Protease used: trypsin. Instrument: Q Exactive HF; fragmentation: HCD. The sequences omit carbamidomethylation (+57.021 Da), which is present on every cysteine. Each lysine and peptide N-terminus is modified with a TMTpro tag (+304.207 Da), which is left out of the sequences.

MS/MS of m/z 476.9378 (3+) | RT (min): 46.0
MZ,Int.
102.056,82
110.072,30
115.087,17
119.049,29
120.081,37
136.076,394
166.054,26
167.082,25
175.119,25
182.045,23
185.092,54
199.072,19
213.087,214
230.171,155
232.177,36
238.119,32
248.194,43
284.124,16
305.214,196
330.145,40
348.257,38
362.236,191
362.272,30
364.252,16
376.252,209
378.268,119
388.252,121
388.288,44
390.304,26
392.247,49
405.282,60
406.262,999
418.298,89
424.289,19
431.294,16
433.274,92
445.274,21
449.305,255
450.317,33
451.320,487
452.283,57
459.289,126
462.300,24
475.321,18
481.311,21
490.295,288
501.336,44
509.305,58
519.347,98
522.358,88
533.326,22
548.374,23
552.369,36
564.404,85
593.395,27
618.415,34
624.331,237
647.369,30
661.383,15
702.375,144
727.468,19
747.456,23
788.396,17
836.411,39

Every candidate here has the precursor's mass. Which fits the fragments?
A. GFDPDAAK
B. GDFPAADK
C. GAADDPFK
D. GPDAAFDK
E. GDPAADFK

Choice A (GFDPDAAK).

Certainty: 0.98
Ion assignments:
| m/z | ion |
|---|---|
| 451.320 | y1 |
| 624.331 | b3 |
| 305.214 | tag ion |
| 362.236 | b1 |
| 522.358 | y2 |
| 509.305 | b2 |
| 836.411 | b5 |
| 120.081 | imm F |
| 593.395 | y3 |
| 481.311 | a2 |